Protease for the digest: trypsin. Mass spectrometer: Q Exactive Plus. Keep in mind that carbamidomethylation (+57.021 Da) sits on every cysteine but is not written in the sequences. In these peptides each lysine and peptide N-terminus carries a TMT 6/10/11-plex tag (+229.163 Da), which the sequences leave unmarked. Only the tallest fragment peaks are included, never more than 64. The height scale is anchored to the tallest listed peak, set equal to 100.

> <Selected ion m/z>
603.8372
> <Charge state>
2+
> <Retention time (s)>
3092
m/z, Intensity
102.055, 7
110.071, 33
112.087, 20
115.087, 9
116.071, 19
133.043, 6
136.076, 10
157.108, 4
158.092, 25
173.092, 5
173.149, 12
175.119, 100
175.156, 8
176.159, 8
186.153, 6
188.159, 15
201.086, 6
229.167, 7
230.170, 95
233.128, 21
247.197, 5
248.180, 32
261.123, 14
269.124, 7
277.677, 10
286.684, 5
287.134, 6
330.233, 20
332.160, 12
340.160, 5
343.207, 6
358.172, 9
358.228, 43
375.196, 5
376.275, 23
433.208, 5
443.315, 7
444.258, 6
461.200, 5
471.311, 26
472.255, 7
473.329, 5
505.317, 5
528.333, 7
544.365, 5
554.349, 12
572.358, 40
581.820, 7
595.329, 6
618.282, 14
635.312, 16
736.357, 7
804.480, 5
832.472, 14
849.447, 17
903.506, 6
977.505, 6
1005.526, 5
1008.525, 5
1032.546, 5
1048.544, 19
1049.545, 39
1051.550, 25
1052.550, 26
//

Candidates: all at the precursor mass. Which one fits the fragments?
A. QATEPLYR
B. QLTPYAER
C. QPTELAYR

B, sequence QLTPYAER. Series b and y, matched ions: 4 for A, 11 for B and 4 for C.

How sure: 99%
Peak assignments: 102.055 E immonium | 112.087 R-NH3 immonium | 136.076 Y immonium | 157.108 y1-H2O+ | 158.092 y1-NH3+ | 173.092 internal AE-CO | 175.119 y1+ | 201.086 internal AE | 230.170 cleaved tag | 261.123 y4-NH3++ | 287.134 y2-NH3+ | 330.233 a1+ | 332.160 internal PYA | 358.172 y3-NH3+ | 358.228 b1+ | 375.196 y3+ | 433.208 internal TPYA | 443.315 a2+ | 461.200 internal PYAE | 471.311 b2+ | 544.365 a3+ | 554.349 b3-H2O+ | 572.358 b3+ | 595.329 precursor-NH3++ | 618.282 y5-NH3+ | 635.312 y5+ | 736.357 y6+ | 804.480 a5+ | 832.472 b5+ | 849.447 y7+ | 903.506 b6+ | 1032.546 b7+